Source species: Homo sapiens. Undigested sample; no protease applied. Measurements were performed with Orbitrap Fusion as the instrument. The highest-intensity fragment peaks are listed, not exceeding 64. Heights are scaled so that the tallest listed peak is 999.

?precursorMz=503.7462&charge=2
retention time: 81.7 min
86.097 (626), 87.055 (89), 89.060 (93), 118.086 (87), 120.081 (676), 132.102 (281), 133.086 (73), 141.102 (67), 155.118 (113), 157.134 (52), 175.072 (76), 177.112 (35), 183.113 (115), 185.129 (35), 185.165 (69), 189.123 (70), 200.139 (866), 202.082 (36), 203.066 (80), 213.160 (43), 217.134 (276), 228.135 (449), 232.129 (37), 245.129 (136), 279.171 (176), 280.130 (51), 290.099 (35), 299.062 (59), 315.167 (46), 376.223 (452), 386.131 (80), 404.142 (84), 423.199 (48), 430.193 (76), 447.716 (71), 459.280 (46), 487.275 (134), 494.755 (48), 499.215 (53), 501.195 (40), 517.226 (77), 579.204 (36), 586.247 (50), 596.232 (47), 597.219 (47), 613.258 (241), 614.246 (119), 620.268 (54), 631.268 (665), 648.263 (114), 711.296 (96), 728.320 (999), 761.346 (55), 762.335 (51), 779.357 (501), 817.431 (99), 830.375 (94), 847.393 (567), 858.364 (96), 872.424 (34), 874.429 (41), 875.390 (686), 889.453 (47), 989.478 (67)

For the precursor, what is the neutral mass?
1005.478 Da, from (m/z − 1.00728) × 2.

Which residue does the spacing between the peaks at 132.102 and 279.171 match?
The two peaks differ by 147.069; this matches phenylalanine (F), residue mass 147.068.

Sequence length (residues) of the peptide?
9 residues long.

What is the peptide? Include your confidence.
NISDSNPFL
Confidence: confident
Other candidates: none in contention

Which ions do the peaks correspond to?
imm(L/I) at 86.097, a1 at 87.055, imm(F) at 120.081, y1 at 132.102, internal SD-CO at 175.072, a2 at 200.139, internal SN at 202.082, internal SD at 203.066, internal PF-CO at 217.134, b2 at 228.135, internal PF at 245.129, y2 at 279.171, internal SDS at 290.099, b3 at 315.167, y3 at 376.223, internal SDSN at 404.142, b4 at 430.193, b5-H2O at 499.215, b5 at 517.226, b6-H2O at 613.258, b6-NH3 at 614.246, b6 at 631.268, b7-NH3 at 711.296, b7 at 728.320, y7-H2O at 761.346, y7-NH3 at 762.335, y7 at 779.357, a8 at 847.393, b8-NH3 at 858.364, y8-H2O at 874.429, b8 at 875.390